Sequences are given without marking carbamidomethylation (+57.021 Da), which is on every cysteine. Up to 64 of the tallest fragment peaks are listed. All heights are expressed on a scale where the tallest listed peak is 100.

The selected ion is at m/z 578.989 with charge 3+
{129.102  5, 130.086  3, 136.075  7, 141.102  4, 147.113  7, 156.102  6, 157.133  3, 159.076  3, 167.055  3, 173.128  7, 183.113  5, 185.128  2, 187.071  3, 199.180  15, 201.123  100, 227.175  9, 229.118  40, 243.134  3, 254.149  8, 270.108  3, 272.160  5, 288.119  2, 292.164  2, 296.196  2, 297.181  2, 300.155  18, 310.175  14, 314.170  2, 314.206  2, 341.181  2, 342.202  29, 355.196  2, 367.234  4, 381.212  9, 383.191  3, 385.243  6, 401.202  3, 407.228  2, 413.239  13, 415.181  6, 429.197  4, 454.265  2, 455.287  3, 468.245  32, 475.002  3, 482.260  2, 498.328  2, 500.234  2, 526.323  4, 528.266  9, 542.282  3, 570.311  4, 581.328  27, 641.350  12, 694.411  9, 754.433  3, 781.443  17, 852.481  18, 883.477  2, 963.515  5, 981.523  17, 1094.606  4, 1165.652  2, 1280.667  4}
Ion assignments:
y1 +K	147.113
y2 +Y	310.175
y3 +A	381.212
y4 +S	468.245
y5 +I	581.328
y6 +L	694.411
y7 +S	781.443
y8 +A	852.481
y9 +E	981.523
y10 +L	1094.606
y11 +A	1165.652
y12 +D	1280.667
b2 +DI	229.118
b3 +L	342.202
b4 +L	455.287
b5 +D	570.311
b6 +A	641.350
b7 +L	754.433
b8 +E	883.477
y1-H2O	129.102
y1-NH3	130.086
y2-H2O	292.164
y9-H2O	963.515
y9-H2O(2+)	482.260
a2	201.123
a3	314.206
AL-CO internal	157.133
AS internal	159.076
AL internal	185.128
DA internal	187.071
IL-CO internal	199.180
IL internal	227.175
LE internal	243.134
ASL-H2O internal	254.149
EAS-H2O internal	270.108
ASL internal	272.160
EAS internal	288.119
LDA internal	300.155
ALE internal	314.170
ASLI internal	385.243
LEAS internal	401.202
LLDA internal	413.239
DALE internal	429.197
immonium Y	136.075
Possible peptides:
* DILLDALEASLISAYK (99%)
Modified residues: none; Molecular formula: C79H131N17O26; Monoisotopic mass: 1733.9451 Da; Matched intensity: 87%; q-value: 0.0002; Protein's organism: Tepidanaerobacter acetatoxydans

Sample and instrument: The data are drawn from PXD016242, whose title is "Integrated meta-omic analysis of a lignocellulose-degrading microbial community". Conditions of this sample: organism: SEM1b microbial consortium (Ruminiclostridium thermocellum, Coprothermobacter proteolyticus, Methanothermobacter thermautotrophicus and others); material: cells from culture; medium: spruce cellulose medium; time: 18 h. Cleaved with trypsin. The measurements used Q Exactive as the mass spectrometer and HCD for fragmentation.